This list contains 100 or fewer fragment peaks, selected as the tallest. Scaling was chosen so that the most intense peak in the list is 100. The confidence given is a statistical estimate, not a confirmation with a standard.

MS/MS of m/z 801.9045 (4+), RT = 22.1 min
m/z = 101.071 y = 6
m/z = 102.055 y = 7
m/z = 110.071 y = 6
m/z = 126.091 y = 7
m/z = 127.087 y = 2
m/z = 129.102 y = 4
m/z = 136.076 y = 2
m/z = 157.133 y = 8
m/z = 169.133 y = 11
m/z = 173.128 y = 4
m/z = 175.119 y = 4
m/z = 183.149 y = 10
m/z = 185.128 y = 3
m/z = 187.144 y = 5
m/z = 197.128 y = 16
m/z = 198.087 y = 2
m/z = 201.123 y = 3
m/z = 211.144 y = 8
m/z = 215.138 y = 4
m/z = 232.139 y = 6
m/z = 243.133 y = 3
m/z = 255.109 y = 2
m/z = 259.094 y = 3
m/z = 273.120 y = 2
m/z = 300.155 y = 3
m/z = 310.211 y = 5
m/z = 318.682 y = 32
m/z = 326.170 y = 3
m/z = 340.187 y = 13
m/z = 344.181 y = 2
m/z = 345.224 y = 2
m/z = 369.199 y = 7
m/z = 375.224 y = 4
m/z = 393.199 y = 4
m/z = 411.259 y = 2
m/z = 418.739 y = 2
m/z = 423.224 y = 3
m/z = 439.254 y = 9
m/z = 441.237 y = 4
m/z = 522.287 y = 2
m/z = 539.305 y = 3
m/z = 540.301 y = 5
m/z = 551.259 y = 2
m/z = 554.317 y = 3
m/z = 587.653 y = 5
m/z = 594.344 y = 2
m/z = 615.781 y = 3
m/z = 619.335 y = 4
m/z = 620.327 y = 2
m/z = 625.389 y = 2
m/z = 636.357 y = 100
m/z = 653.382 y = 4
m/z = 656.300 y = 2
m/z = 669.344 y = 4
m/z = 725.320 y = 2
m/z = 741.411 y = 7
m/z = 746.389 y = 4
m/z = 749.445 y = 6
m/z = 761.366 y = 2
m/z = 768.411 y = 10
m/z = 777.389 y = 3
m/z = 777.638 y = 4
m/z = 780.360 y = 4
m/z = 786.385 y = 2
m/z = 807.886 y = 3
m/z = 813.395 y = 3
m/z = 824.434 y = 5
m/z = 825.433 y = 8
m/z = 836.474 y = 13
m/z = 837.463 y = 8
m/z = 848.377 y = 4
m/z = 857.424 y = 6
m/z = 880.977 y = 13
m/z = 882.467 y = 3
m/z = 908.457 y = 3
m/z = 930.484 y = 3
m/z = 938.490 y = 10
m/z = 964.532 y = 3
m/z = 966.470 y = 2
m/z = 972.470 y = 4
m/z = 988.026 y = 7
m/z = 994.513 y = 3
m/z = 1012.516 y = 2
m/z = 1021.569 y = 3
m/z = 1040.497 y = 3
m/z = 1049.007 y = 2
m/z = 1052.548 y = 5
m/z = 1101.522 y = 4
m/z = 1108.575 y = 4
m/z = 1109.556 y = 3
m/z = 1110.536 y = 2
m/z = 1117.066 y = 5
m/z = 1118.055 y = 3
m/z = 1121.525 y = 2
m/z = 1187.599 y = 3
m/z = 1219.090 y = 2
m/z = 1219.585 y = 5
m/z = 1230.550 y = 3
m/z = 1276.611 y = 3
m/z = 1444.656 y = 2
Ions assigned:
101.071: immonium Q
102.055: immonium E
110.071: immonium H
126.091: immonium K(ac)-NH3
169.133: a2
173.128: int. SI-CO
175.119: y1
183.149: int. PL-CO
187.144: int. TL-CO
197.128: b2
201.123: int. SI
211.144: int. PL
215.138: int. TL
232.139: y2
243.133: int. LE
255.109: int. QSG-H2O
259.094: int. EE
273.120: int. QSG
310.211: b3
318.682: y5++
326.170: int. LET-H2O
340.187: int. PLE
344.181: int. LET
369.199: y3
375.224: y6++
411.259: a4
418.739: y7++
439.254: b4
522.287: b5-H2O
539.305: y4
540.301: b5
554.317: int. PLETL
587.653: y16+++
619.335: y5-NH3
625.389: a6
636.357: y5
653.382: b6
669.344: y12++
746.389: y14++
749.445: y6
768.411: b7
824.434: y15++
825.433: b8
836.474: y7
857.424: b15++
880.977: y16++
938.490: y17++
964.532: y8
972.470: b9
988.026: y18++
1040.497: b19-NH3++
1049.007: b19++
1052.548: y19++
1101.522: b10
1108.575: y10
1117.066: y20++
1219.090: y22++
1219.585: b23-H2O++
1230.550: b11
1276.611: y23++
1444.656: b13
Hits:
* VPLETLDGM(+15.99)EEVDIRPGTQSGQSIPK(+42.01)HGR	strong
Modified residues: oxidation on M9 and acetylation on K26 | Molecular formula: C135H222N40O48S | Share of listed intensity explained: 78% | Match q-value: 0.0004 | Source protein: Chaperone protein DnaJ 2 (dnaJ2, Q9RDD7) | Location: 283-311

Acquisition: The specimen is from Streptomyces coelicolor. Sample details: strain: M145; material: mycelium cells; medium: TSB with 50 mM glucose; time: log phase, 2 days. enzyme=trypsin. The measurements used Q Exactive HF-X as the mass spectrometer and HCD for fragmentation.